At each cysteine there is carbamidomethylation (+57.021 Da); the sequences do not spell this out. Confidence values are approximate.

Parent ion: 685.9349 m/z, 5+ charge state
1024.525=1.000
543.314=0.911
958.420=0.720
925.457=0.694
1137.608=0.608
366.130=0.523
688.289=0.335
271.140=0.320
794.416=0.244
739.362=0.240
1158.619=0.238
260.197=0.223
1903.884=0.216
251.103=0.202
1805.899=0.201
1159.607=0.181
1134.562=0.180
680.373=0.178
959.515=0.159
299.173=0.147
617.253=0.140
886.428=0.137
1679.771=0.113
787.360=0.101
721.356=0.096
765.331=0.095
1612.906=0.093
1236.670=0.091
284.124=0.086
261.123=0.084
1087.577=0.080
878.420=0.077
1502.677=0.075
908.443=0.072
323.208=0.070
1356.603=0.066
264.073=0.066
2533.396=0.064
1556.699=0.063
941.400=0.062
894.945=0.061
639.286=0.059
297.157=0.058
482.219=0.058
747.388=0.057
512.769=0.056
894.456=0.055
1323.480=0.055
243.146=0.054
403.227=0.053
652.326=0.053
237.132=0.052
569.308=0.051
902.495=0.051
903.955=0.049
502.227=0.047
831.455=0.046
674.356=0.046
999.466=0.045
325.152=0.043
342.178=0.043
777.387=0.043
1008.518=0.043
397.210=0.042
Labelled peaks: 243.15 a3; 260.20 y2; 271.14 b3; 284.12 internal PGE; 299.17 internal AQV; 323.21 internal PPK; 325.15 b4-NH3; 342.18 b4; 397.21 internal PGEI; 482.22 internal VMNH; 512.77 y9 2+; 543.31 y5; 569.31 y10 2+; 652.33 internal PPKEAE; 674.36 y12-NH3 2+; 680.37 y6; 777.39 y7-NH3; 794.42 y7; 925.46 y8; 941.40 b10-NH3; 958.42 b10; 1024.53 y9; 1137.61 y10; 1236.67 y11
Rank 1: GNVAGDSKNDPPKEAESFM[Oxidation]AQVIVMNHPGEIK
How sure: probable
Alternative assignments: none
Mods: oxidation on M19
Formula: C146H233N41O50S2
Theoretical neutral mass: 3424.6391 Da
Precursor mass error: -0.3 ppm
Intensity explained: 56%
Organism: Schistosoma mansoni
Observed mass: 3424.638 Da
Residues whose order the peaks leave open: G1-V3, G5-D10, P11-Q21, P28-E30, I31-K32
Further peaks fit a co-eluting peptide: LVAGAGATEIELAR (2+), giving 831.46 y7; 902.50 y8; 959.52 y9; 1087.58 y11; 1158.62 y12

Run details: The biological source of the sample is Schistosoma mansoni. Experimental condition: material: esophageal fragment; time: adult, 45 days after mouse infection. Protein cleavage by trypsin.